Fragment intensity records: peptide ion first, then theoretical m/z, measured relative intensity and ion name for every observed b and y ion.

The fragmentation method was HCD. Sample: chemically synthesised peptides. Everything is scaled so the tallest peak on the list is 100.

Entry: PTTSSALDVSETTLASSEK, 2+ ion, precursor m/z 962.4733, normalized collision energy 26
147.11 3 y1
199.11 14 b2
300.16 13 b3
363.19 14 y3
387.19 16 b4
450.22 31 y4
474.22 16 b5
521.26 27 y5
545.26 32 b6
634.34 11 y6
658.34 31 b7
735.39 11 y7
773.37 42 b8
836.44 24 y8
863.42 9 y17²⁺
872.44 35 b9
959.47 5 b10
965.48 25 y9
1052.51 100 y10
1088.51 3 b11
1151.58 48 y11
1189.56 4 b12
1266.61 79 y12
1379.69 54 y13
1450.73 28 y14
1474.73 4 b15
1537.76 14 y15
1624.79 10 y16

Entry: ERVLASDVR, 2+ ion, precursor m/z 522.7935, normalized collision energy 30
175.12 5 y1
274.19 100 y2
286.15 2 b2
458.27 10 y8²⁺
547.28 2 y5
660.37 2 y6
759.44 3 y7
771.40 72 b7
870.47 2 b8

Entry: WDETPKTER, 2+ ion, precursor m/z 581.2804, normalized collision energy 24
175.12 17 y1
302.11 34 b2
304.16 4 y2
315.68 2 y5²⁺
366.21 9 y6²⁺
405.21 8 y3
430.73 70 y7²⁺
431.16 20 b3
488.24 39 y8²⁺
532.20 23 b4
533.30 2 y4
630.36 100 y5
731.40 38 y6
860.45 49 y7
975.47 32 y8
987.44 18 b8

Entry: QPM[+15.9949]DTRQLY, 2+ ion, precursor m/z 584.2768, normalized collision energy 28
182.08 100 y1
295.17 25 y2
373.17 25 b6²⁺
471.72 12 y7²⁺
493.74 19 b8²⁺
520.25 31 y8²⁺
579.32 38 y4
680.37 50 y5
795.40 38 y6
942.43 38 y7

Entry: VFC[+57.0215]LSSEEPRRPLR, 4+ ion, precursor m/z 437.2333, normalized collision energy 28
175.12 2 y1
247.14 7 b2
265.51 3 y6³⁺
308.52 2 y7³⁺
380.55 2 y9³⁺
385.26 1 y3
397.76 12 y6²⁺
407.17 3 b3
409.56 16 y10³⁺
447.25 29 y11³⁺
462.28 4 y7²⁺
500.60 100 y12³⁺
526.80 2 y8²⁺
549.62 44 y13³⁺
570.32 8 y9²⁺
613.83 50 y10²⁺
670.38 25 y11²⁺
750.39 6 y12²⁺

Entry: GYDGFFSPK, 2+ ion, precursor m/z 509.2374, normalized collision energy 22
221.09 39 b2
244.17 9 y2
331.20 11 y3
336.12 16 b3
393.14 2 b4
399.20 2 y7²⁺
478.27 12 y4
480.73 5 y8²⁺
540.21 3 b5
625.33 7 y5
682.36 33 y6
687.28 2 b6
774.31 1 b7
797.38 100 y7

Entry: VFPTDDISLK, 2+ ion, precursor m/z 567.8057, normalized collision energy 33
147.11 30 y1
247.14 13 b2
260.20 6 y2
347.23 11 y3
444.74 94 y8²⁺
445.24 28 b4
460.31 14 y4
518.27 4 y9²⁺
575.34 9 y5
690.37 21 y6
791.41 43 y7
888.47 100 y8

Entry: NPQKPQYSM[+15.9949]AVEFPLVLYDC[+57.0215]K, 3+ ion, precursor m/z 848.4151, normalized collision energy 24
147.11 7 y1
212.10 7 b2
307.14 18 y2
340.16 13 b3
422.17 11 y3
468.26 13 b4
504.27 31 y8²⁺
545.75 8 b9²⁺
577.80 15 y9²⁺
581.27 39 b10²⁺
585.23 26 y4
630.81 28 b11²⁺
693.37 3 b6
695.33 34 b12²⁺
698.32 26 y5
768.86 11 b13²⁺
797.39 16 y6
856.43 7 b7
873.93 2 b15²⁺
910.47 11 y7
943.46 5 b8
1007.52 100 y8
1154.59 33 y9
1161.54 5 b10
1260.60 7 b11
1283.63 39 y10
1382.70 7 y11
1389.65 8 b12
1536.72 7 b13

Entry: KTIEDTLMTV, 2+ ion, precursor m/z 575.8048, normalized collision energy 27
118.09 18 y1
219.13 86 y2
230.15 2 b2
343.23 3 b3
350.17 8 y3
401.22 3 b7²⁺
466.74 3 b8²⁺
472.28 4 b4
517.27 17 b9²⁺
587.30 5 b5
688.35 11 b6
801.44 66 b7
932.48 100 b8
1033.52 25 b9